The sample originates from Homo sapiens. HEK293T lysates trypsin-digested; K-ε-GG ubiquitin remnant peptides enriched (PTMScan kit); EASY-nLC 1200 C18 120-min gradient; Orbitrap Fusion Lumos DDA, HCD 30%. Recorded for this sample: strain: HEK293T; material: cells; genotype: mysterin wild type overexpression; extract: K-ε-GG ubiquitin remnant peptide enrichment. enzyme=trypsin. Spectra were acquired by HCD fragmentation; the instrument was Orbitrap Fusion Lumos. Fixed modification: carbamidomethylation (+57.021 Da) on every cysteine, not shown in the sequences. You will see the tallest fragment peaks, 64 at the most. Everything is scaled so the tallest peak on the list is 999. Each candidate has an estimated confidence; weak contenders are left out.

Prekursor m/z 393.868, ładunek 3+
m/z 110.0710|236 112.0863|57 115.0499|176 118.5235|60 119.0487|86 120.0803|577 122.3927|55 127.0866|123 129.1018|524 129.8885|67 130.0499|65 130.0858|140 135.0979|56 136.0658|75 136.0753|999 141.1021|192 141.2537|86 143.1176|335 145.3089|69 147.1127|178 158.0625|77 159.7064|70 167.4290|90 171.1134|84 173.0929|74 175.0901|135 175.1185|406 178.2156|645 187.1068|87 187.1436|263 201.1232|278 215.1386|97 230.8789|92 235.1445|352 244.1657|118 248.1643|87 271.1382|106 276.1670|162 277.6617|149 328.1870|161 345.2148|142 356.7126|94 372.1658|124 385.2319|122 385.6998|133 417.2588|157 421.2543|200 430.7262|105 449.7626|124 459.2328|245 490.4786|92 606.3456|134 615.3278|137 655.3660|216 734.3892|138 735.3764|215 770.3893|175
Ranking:
#1 YVFDTHK(gg)R [secure]
PTMs: a diglycine remnant of ubiquitin on K7; Elemental formula: C53H78N16O15; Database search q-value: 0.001; Neutral mass: 1178.582 Da
Fragment matches: 175.1185 (y1) | 417.2588 (y2) | 277.6617 (y3²⁺) | 655.3660 (y4) | 328.1870 (y4²⁺) | 770.3893 (y5) | 385.6998 (y5²⁺) | 459.2328 (y6²⁺) | 235.1445 (a2) | 110.0710 (imm(H)) | 112.0863 (imm(R-NH3)) | 120.0803 (imm(F)) | 136.0753 (imm(Y))